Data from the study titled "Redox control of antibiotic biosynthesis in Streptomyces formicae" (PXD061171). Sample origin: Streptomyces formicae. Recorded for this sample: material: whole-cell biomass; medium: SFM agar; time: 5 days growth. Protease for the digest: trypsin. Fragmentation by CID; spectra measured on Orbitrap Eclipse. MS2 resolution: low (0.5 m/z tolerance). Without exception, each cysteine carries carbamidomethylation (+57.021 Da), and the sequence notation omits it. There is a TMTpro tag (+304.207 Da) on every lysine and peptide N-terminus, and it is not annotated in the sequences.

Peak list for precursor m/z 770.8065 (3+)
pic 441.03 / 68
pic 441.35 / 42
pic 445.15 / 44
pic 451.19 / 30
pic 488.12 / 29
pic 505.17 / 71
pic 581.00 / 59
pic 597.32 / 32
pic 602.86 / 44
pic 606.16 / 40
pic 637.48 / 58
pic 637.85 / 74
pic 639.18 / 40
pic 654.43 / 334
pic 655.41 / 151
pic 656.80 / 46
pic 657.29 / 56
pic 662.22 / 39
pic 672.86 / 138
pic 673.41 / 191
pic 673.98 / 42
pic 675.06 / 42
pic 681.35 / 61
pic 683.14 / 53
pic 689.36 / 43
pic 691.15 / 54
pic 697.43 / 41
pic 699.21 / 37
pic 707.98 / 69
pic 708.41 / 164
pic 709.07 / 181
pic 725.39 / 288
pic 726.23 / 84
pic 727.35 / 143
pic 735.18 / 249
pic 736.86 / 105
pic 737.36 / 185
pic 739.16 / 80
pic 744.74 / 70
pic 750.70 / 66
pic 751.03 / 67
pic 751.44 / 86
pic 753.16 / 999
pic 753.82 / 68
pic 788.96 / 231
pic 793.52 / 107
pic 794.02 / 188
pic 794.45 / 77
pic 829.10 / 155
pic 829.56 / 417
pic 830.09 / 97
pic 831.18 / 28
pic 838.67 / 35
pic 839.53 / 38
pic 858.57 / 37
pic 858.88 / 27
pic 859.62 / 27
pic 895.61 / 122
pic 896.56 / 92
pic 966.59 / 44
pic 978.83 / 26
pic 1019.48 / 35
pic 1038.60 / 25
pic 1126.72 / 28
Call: EIVLVSSGAIAAGLAPLGLVR
Match probability: 0.90
Formula: C99[13C]7H185N25[15N]2O29
Error: -1.3 ppm
Bonds covered: 6 of 20
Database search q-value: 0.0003
Protein match: Glutamate 5-kinase (proB, A0A291Q8B1)
Stretches of unproven order: E1-V5, S6-A11, P16-R21
Matched peaks: 654.43: y6; 725.39: y7; 838.67: y8; 895.61: y9; 966.59: y10; 727.35: y16++; 858.57: b5; 672.86: b11++; 737.36: b13++; 793.52: b14++; 829.10: b15++; 708.41: b12++ or y7-NH3; 655.41: y6 isotope; 726.23: y7 isotope